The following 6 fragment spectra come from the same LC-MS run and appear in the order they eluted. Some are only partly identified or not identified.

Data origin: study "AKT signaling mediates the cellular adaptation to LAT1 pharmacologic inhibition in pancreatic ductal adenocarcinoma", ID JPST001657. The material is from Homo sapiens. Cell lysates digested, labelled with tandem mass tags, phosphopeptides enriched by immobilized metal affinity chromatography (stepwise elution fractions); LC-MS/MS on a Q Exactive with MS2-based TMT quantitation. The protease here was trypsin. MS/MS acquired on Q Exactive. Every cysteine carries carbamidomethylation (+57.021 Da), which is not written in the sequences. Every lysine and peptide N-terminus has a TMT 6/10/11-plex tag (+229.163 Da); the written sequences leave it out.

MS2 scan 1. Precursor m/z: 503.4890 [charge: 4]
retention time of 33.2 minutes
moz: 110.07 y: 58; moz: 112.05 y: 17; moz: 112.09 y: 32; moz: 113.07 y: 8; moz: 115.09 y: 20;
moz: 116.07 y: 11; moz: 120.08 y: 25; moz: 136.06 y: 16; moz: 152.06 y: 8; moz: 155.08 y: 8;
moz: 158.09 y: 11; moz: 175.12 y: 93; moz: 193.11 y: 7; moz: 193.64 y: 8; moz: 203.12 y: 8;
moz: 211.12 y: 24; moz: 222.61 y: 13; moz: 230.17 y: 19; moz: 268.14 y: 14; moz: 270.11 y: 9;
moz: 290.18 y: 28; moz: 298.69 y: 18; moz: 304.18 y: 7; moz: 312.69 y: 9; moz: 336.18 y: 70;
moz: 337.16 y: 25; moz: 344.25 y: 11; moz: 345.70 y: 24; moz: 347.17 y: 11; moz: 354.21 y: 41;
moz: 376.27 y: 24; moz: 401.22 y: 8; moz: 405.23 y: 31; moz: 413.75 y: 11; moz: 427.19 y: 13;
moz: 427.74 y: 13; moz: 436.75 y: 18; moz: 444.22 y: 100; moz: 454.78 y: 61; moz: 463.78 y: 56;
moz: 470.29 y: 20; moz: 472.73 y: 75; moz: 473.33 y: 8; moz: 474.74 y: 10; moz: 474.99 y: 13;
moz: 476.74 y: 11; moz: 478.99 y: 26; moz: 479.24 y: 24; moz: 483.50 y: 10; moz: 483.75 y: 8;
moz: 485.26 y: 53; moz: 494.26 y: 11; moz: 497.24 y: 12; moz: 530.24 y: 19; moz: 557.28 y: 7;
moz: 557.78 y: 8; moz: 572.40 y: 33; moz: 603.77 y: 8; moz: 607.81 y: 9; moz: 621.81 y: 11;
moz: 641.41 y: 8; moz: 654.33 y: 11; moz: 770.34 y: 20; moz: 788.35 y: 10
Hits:
1) RTHT[+79.9663]FN[+0.9840]SGEARPGDR [0.90]
Mass error: -0.1 ppm
Order not shown by the fragments: T2-H3, S7-E9, A10-R11, G13-D14
Annotated peaks:
110.07: imm H
112.09: imm R-NH3
120.08: imm F
155.08: int. PG
158.09: y_1-NH3
175.12: y_1
193.64: b_1++
222.61: y_4++
230.17: intact tag
270.11: int. PGD
304.18: b_3-NH3++
312.69: b_3++
336.18: y_6++
347.17: y_3
354.21: b_4-H3PO4++
427.19: y_4-NH3
427.74: b_5-H3PO4++
444.22: y_4
470.29: b_2-NH3
472.73: y_9++
478.99: parent-H3PO4++++
479.24: parent-H3PO4++++ 13C
485.26: b_6-H3PO4++
530.24: y_10++
557.28: b_8-H3PO4++
557.78: b_8-H3PO4++ 13C
603.77: y_11++
621.81: b_9-H3PO4++
654.33: y_6-NH3

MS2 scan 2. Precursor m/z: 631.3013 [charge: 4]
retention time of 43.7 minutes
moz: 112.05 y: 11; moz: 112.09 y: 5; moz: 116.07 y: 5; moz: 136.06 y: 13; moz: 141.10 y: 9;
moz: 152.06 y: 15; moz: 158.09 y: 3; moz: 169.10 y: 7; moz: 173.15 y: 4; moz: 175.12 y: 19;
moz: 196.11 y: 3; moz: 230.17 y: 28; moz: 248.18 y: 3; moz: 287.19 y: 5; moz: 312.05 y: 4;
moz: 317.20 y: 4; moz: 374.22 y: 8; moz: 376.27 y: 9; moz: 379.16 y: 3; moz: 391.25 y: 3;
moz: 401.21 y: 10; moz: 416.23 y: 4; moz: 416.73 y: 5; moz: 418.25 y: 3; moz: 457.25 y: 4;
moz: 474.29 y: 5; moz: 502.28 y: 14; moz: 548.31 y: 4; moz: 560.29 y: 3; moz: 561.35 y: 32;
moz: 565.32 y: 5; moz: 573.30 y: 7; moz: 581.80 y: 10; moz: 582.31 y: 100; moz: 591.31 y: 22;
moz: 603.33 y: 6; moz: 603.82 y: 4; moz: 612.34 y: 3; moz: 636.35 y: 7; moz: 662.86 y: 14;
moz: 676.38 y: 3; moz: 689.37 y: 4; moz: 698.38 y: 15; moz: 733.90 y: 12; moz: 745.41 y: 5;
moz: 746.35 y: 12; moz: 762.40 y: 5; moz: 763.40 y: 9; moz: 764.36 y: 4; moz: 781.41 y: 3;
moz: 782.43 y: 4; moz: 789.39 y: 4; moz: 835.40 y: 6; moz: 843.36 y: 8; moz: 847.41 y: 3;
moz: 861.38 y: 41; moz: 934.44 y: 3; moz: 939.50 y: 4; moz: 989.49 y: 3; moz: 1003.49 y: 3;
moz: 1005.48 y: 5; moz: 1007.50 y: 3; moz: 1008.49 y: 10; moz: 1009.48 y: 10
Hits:
1) GSQEDDPAAT[+79.9663]QRPPSN[+0.9840]GGAK [0.90]
Mass error: -3.6 ppm
Order not shown by the fragments: E4-D5, P7-S15, G17-A19
Annotated peaks:
112.09: imm R-NH3
230.17: intact tag
287.19: b_1
374.22: b_2
376.27: y_1
474.29: a_3
502.28: b_3
548.31: y_9-H2O++
561.35: y_4
612.34: y_10-H2O++
662.86: y_11-H3PO4++
676.38: y_5
698.38: y_12-H3PO4++
733.90: y_13-H3PO4++
745.41: y_6-H2O
746.35: b_5
782.43: y_14-H3PO4++
843.36: b_6-H2O
861.38: b_6
939.50: y_8-H2O

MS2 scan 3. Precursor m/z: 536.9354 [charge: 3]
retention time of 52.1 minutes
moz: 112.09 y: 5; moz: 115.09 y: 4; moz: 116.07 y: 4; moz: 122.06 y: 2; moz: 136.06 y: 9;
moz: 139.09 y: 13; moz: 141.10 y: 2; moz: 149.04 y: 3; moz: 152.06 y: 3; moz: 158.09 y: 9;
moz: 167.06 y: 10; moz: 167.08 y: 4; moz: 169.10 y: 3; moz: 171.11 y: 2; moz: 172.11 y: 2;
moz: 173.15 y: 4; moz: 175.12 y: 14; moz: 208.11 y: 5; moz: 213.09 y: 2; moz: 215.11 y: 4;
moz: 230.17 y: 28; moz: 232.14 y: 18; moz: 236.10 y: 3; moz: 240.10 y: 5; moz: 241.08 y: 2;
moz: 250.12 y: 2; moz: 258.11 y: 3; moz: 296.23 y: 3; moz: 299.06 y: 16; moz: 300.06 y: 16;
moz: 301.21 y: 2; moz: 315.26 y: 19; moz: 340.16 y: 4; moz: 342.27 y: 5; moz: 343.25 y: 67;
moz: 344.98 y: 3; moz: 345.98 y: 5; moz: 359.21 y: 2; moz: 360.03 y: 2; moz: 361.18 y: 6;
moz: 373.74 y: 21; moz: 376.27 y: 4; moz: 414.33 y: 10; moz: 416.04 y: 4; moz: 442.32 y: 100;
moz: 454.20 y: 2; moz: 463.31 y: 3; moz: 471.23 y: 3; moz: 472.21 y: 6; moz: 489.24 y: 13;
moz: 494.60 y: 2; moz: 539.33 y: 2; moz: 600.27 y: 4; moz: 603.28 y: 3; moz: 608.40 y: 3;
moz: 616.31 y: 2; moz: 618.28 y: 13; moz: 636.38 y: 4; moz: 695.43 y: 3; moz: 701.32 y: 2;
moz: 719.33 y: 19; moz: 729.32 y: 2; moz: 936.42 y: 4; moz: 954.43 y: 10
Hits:
1) IVPSS[+79.9663]PTEQEGR [0.75]
2) IVPS[+79.9663]SPTEQEGR [0.25]
Positional isomers that this scan does not fully resolve.
Annotated peaks, assuming the first:
112.09: imm R-NH3
158.09: y_1-NH3
175.12: y_1
215.11: y_2-NH3
230.17: intact tag
232.14: y_2
240.10: int. EQ-H2O
258.11: int. EQ
315.26: a_1
343.25: b_1
361.18: y_3
414.33: a_2
442.32: b_2
471.23: y_4-H2O
472.21: y_4-NH3
489.24: y_4
600.27: y_5-H2O
608.40: b_4-H2O
618.28: y_5
695.43: b_5-H3PO4
701.32: y_6-H2O
719.33: y_6

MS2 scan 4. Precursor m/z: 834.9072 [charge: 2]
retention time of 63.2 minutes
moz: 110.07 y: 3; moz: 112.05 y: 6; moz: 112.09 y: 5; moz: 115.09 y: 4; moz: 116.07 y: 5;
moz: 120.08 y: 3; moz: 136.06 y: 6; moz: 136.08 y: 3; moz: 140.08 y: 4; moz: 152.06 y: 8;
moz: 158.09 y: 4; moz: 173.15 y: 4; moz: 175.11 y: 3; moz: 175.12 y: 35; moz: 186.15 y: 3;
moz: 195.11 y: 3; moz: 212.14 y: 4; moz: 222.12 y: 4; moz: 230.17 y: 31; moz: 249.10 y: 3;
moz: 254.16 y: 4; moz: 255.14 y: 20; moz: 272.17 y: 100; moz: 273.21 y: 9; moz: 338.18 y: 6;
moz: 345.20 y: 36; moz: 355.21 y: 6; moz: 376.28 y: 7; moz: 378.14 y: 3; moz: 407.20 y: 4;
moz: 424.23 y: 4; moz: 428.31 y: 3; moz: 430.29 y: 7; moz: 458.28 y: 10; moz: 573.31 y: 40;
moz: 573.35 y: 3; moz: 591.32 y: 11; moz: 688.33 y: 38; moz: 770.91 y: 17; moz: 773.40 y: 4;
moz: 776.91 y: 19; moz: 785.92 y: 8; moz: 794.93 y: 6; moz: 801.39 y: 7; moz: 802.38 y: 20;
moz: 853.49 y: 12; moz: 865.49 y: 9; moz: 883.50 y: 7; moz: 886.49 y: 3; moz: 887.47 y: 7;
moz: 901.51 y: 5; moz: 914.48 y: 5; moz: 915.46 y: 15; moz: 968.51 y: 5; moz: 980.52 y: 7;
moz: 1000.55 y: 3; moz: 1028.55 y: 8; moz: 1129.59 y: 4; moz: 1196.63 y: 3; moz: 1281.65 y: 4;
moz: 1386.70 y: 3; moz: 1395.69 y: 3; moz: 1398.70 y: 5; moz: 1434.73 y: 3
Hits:
1) DIDN[+0.9840]NLIT[+79.9663]STPR [0.90]
Mass error: +1.7 ppm
Order not shown by the fragments: T8-T10
Annotated peaks:
112.09: imm R-NH3
158.09: y_1-NH3
175.12: y_1
230.17: intact tag
254.16: y_2-H2O
255.14: y_2-NH3
272.17: y_2
345.20: b_1
355.21: y_3-H2O
430.29: a_2
458.28: b_2
573.31: b_3
688.33: b_4
785.92: parent-H3PO4++
802.38: b_5
883.50: y_8-H3PO4
915.46: b_6
1000.55: a_7
1028.55: b_7

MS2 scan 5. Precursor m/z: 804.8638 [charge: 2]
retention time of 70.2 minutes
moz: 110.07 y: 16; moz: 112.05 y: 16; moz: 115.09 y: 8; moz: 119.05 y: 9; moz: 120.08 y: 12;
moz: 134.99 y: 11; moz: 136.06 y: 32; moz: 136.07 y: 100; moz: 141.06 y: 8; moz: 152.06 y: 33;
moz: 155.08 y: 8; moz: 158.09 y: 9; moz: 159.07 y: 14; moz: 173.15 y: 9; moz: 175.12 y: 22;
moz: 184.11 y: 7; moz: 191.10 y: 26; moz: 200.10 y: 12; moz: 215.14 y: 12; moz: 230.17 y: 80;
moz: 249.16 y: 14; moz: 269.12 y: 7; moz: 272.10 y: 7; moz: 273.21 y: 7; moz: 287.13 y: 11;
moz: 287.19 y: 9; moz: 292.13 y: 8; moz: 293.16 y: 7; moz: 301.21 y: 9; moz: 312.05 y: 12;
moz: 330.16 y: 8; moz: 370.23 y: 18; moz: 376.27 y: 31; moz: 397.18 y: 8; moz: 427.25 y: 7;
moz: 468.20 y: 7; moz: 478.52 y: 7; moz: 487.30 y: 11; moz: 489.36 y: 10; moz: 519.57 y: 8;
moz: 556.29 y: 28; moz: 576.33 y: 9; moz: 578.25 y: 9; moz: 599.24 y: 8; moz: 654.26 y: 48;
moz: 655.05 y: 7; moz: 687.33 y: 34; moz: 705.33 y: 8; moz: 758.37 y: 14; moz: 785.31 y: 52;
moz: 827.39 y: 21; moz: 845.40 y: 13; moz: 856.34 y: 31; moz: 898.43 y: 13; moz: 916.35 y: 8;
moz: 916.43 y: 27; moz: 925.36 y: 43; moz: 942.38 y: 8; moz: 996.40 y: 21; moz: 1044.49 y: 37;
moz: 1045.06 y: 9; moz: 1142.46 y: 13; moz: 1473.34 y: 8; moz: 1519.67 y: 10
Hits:
1) AS[+79.9663]GEMASAQYITA [0.99]
Mass error: +1.6 ppm
Cleavage: one end was not made by the enzyme
Order not shown by the fragments: G3-E4, S7-Q9, Y10-I11, T12-A13
Annotated peaks:
136.07: imm Y
141.06: int. AS-H2O
159.07: int. AS
191.10: y_2
200.10: int. AQ
215.14: int. IT
230.17: intact tag
269.12: int. SAQ-H2O
273.21: a_1
287.13: int. SAQ
292.13: int. QY
301.21: b_1
370.23: b_2-H3PO4
427.25: b_3-H3PO4
468.20: b_2
556.29: b_4-H3PO4
654.26: b_4
687.33: b_5-H3PO4
758.37: b_6-H3PO4
785.31: b_5
845.40: b_7-H3PO4
856.34: b_6
916.43: b_8-H3PO4
925.36: b_7-H2O
996.40: b_8-H2O
1044.49: b_9-H3PO4
1142.46: b_9

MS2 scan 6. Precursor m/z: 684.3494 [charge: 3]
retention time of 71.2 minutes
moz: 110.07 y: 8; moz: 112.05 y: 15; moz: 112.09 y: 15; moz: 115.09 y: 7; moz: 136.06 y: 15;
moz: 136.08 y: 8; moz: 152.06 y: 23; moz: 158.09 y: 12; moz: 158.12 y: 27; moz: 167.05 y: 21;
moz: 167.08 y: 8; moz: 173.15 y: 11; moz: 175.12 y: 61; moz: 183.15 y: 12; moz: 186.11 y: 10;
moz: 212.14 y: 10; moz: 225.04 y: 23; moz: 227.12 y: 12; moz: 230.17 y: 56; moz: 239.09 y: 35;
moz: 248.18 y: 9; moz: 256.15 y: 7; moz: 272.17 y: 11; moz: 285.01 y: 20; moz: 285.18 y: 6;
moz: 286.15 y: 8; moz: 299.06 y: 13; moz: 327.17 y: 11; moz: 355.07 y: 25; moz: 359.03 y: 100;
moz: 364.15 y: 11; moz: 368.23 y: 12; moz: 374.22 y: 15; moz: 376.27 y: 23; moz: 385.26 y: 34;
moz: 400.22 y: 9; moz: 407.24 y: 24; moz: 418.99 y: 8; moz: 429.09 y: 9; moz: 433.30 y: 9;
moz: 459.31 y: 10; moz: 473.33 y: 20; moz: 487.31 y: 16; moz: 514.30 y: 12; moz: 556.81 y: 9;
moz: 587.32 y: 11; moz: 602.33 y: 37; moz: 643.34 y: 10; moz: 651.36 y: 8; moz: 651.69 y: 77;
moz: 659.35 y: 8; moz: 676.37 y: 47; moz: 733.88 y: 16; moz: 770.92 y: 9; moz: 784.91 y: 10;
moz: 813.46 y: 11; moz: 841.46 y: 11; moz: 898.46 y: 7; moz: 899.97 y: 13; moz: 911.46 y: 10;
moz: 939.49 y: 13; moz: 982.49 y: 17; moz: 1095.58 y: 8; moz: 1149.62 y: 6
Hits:
1) SGLN[+0.9840]GS[+79.9663]ILAEREEPLR [0.90]
Mass error: -1.7 ppm
Order not shown by the fragments: S1-G2, S6-I7, L8-E10, P14-L15
Annotated peaks:
112.09: imm R-NH3
158.09: y_1-NH3
175.12: y_1
230.17: intact tag
368.23: y_3-NH3
374.22: b_2
385.26: y_3
400.22: y_6++
459.31: a_3
487.31: b_3
514.30: y_4
556.81: y_9++
602.33: b_4
643.34: y_5
651.69: parent-H3PO4+++
659.35: b_5
676.37: y_12-H3PO4++
733.88: y_13-H3PO4++
784.91: b_13-H3PO4++
841.46: b_7-H3PO4
911.46: y_7-NH3
982.49: y_8-NH3
1095.58: y_9-NH3